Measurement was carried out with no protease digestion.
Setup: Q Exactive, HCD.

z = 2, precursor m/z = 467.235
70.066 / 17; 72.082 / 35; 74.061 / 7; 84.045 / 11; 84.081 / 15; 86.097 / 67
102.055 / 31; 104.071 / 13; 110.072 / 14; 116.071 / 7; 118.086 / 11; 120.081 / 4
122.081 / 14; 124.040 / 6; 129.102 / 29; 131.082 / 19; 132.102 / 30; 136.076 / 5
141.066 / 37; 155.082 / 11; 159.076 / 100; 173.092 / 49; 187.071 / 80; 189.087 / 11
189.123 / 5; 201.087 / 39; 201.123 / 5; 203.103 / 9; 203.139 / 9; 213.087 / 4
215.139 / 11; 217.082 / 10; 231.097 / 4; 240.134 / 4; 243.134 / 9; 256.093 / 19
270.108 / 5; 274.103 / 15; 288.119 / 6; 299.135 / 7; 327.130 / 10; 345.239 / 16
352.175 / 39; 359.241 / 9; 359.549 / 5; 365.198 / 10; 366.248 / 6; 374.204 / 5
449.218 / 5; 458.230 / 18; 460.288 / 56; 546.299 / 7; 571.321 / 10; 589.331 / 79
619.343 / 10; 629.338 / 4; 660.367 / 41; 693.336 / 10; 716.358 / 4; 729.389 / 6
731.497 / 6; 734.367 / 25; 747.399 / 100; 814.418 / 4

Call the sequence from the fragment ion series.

Neutral precursor mass: 932.455 Da, from m/z 467.235 at charge 2+.

The y ions, taken from the C-terminus, build up from water plus a proton (19.018):
y1 132.102: +113.084 = L/I
y2 203.139: +71.037 = A
y3 359.241: +156.102 = R
y4 460.288: +101.047 = T
y5 589.331: +129.043 = E
y6 660.367: +71.036 = A
y7 747.399: +87.032 = S
Beyond the last y ion, up to the whole peptide (MH+): 186.06 = a gap that fits W, or A + D, or E + G (order open)

Take a proton (1.007) as the start and read the b series from the N-terminus:
b ion 187.071: +186.064 = a gap that fits W, or A + D, or E + G (order open)
b ion 274.103: +87.032 = S

Together the steps give [186.064 Da]SAETRAL, with each open stretch written as its mass. I and L are not distinguished.

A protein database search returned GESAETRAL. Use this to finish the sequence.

186.064 Da is GE, whose residues add up to 186.064.
The peptide's calculated mass is 932.456 Da.

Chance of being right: 99%
Fragment ions: y1 132.10; y2 203.14; y3 359.24; y4 460.29; y5 589.33; y6 660.37; y7 747.40; y7²⁺ 374.20; b2 187.07; b3 274.10; y5-H2O 571.32; y7-H2O 729.39; y7-H2O²⁺ 365.20; b3-H2O 256.09; b4-H2O 327.13; a2 159.08; precursor-H2O²⁺ 458.23; AE-CO internal 173.09; ES-CO internal 189.09; AE internal 201.09; ET-CO internal 203.10; ET-H2O internal 213.09; ES internal 217.08; ET internal 231.10; ESA-H2O internal 270.11; ESA internal 288.12; Imm-T 74.06; Imm-E-H2O 84.05; Imm-L/I 86.10; Imm-E 102.06